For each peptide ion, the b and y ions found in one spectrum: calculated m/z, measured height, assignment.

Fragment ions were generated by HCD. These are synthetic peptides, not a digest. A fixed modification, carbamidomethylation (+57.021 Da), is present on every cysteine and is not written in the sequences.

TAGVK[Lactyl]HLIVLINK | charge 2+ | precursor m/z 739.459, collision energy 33
147.1128 47 y1, 173.0921 22 b2, 230.1135 41 b3,
261.1557 100 y2, 329.1819 12 b4, 374.2398 33 y3,
446.7662 6 b8++, 475.3133 7 y8++, 487.3239 29 y4,
496.3004 5 b9++, 529.2980 14 b5, 575.3713 19 y9++,
586.3923 21 y5, 653.4163 19 y11++, 666.3569 24 b6,
688.9348 9 y12++, 699.4763 17 y6, 779.4410 57 b7,
812.5604 17 y7, 892.5251 55 b8, 949.6193 43 y8,
991.5935 79 b9, 1104.6776 57 b10, 1149.7354 16 y9,
1217.7616 16 b11, 1305.8253 9 y11, 1331.8046 5 b12

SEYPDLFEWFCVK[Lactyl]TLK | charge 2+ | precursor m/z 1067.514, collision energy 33
147.1128 45 y1, 217.0819 100 b2, 260.1969 16 y2,
361.2445 43 y3, 380.1452 20 b3, 561.3607 68 y4,
660.4291 33 y5, 705.3090 7 b6

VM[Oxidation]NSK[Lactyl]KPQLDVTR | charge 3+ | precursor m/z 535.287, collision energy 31
175.1190 19 y1, 247.1111 40 b2, 276.1666 8 y2,
361.1540 4 b3, 375.2350 21 y3, 414.7323 17 y7++,
448.1860 2 b4, 490.2620 20 y4, 501.2579 2 b8++,
578.8379 31 y9++, 603.3461 20 y5, 622.3539 26 y10++,
648.3021 2 b5, 679.3754 99 y11++, 715.3714 5 b12++,
731.4046 4 y6, 752.8931 43 y12++, 776.3971 10 b6,
828.4574 100 y7, 956.5524 14 y8, 1156.6685 2 y9,
1243.7004 2 y10, 1357.7434 1 y11

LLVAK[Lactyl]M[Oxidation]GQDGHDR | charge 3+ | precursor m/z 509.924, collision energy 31
175.1190 40 y1, 227.1754 100 b2, 242.6168 3 y4++,
290.1459 14 y2, 326.2438 5 b3, 392.6703 3 y7++,
397.2809 3 b4, 427.2048 12 y3, 466.1880 22 y8++,
484.2263 32 y4, 566.2460 47 y9++, 599.2532 16 y5,
601.7646 33 y10++, 619.8135 6 b11++, 651.2988 33 y11++,
707.8408 12 y12++, 727.3118 6 y6, 784.3333 61 y7,
929.5125 5 b8, 931.3687 40 y8, 1131.4847 5 y9,
1202.5219 2 y10

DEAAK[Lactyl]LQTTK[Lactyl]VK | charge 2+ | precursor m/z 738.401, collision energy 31
147.1128 100 y1, 245.0768 93 b2, 246.1812 12 y2,
316.1139 84 b3, 387.1510 28 b4, 446.2973 6 y3,
545.3293 15 y8++, 547.3450 13 y4, 580.8479 3 y9++,
587.2672 34 b5, 648.3926 62 y5, 700.3512 4 b6,
776.4512 84 y6, 889.5353 92 y7, 1089.6514 28 y8,
1160.6885 30 y9, 1329.6897 10 b11

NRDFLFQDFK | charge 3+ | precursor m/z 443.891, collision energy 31
147.1128 22 y1, 193.5928 2 b3++, 267.1270 1 b4++,
269.1370 1 y4++, 271.1513 3 b2, 294.1812 40 y2,
342.6712 5 y5++, 386.1783 43 b3, 397.2032 1 b6++,
409.2082 20 y3, 461.2325 1 b7++, 518.7460 1 b8++,
533.2466 100 b4, 537.2667 31 y4, 608.3115 1 y9++,
646.3307 53 b5, 684.3351 59 y5, 793.3992 7 b6,
797.4192 5 y6, 921.4577 1 b7, 1036.4846 1 b8

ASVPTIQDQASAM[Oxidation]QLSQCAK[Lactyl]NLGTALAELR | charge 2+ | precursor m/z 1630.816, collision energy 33
175.1190 41 y1, 258.1448 6 b3, 288.2030 52 y2,
417.2456 36 y3, 488.2827 43 y4, 601.3668 36 y5,
672.4039 33 y6, 773.4516 19 y7, 830.4730 100 y8,
943.5571 28 y9, 1011.5106 9 b10, 1057.6000 59 y10,
1257.7162 25 y11, 1328.7533 16 y12

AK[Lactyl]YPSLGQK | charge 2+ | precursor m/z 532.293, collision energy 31
147.1128 34 y1, 272.1605 96 b2, 275.1714 5 y2,
332.1928 17 y3, 396.7162 3 y7++, 435.2238 15 b3,
445.2769 9 y4, 496.7742 2 y8++, 619.3086 2 b5,
629.3617 100 y6, 732.3926 2 b6, 789.4141 1 b7,
792.4250 87 y7, 992.5411 2 y8

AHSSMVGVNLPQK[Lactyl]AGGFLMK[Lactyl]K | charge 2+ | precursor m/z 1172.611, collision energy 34
147.1128 5 y1, 209.1033 100 b2, 296.1353 33 b3,
347.2289 53 y2, 383.1674 21 b4, 478.2694 26 y3,
514.2078 34 b5, 591.3535 19 y4, 611.3058 5 b12++,
613.2762 36 b6, 670.2977 26 b7, 738.4219 6 y5,
769.3661 25 b8, 795.4433 8 y6, 852.4648 45 y7,
883.4091 30 b9, 923.5019 37 y8, 996.4931 34 b10,
1123.6180 16 y9, 1221.6045 4 b12, 1348.7294 78 y11,
1421.7206 4 b13, 1461.8134 11 y12, 1492.7577 3 b14,
1575.8563 14 y13, 1731.9462 20 y15